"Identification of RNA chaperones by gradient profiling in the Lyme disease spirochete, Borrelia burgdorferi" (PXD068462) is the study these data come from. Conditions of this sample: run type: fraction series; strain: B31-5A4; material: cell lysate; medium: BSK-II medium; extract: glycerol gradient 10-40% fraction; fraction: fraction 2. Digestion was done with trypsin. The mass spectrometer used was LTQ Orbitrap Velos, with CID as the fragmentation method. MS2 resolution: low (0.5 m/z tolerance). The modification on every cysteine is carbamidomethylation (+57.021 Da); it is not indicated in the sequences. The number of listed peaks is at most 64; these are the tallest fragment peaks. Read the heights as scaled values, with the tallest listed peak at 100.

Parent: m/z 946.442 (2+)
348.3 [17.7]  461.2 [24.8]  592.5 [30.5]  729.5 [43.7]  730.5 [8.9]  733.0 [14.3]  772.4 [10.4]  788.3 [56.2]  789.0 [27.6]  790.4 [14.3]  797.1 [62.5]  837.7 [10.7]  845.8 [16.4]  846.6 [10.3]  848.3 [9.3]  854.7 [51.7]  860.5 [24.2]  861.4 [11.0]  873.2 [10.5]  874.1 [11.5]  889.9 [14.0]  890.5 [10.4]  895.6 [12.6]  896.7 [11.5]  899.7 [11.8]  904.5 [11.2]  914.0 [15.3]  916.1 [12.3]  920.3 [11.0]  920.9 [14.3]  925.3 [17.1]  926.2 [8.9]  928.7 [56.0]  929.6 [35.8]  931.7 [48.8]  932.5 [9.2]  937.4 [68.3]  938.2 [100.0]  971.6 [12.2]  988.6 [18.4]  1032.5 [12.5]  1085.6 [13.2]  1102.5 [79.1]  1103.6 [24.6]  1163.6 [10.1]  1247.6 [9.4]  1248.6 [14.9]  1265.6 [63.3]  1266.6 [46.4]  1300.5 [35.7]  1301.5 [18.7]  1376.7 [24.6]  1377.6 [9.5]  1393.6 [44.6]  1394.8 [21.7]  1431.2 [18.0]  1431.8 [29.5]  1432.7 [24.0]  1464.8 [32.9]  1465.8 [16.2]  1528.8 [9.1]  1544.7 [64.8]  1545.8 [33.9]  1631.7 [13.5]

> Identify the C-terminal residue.
Lysine, K.

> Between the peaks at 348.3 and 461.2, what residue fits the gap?
That is a gap of 112.9, so it matches leucine or isoleucine (L/I) (residue mass 113.1).

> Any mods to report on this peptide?
No reportable modification.

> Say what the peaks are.
y3 348.3 | y4 461.2 | y5 592.5 | y6 729.5 | y6 isotope 730.5 | y12^2 733.0 | b7-H2O 772.4 | b7 790.4 | y13^2 797.1 | y14^2 854.7 | y7 860.5 | y7 isotope 861.4 | y15^2 889.9 | b8 904.5 | precursor-H2O^2 937.4 | y8 988.6 | b9 1032.5 | y9-NH3 1085.6 | y9 1102.5 | y9 isotope 1103.6 | b10 1163.6 | y10-H2O 1247.6 | y10-NH3 1248.6 | y10 1265.6 | y10 isotope 1266.6 | b11 1300.5 | b11 isotope 1301.5 | y11-NH3 1376.7 | y11-NH3 isotope 1377.6 | y11 1393.6 | y11 isotope 1394.8 | b12 1431.8 | b12 isotope 1432.7 | y12 1464.8 | y12 isotope 1465.8 | b13 1544.7 | b13 isotope 1545.8 | b14 1631.7

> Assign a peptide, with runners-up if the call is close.
IADQAQYNQMHMLSNK (99%)

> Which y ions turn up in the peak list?
y3, y4, y5, y6, y7, y8, y9, y10, y11, y12, y13, y14 and y15.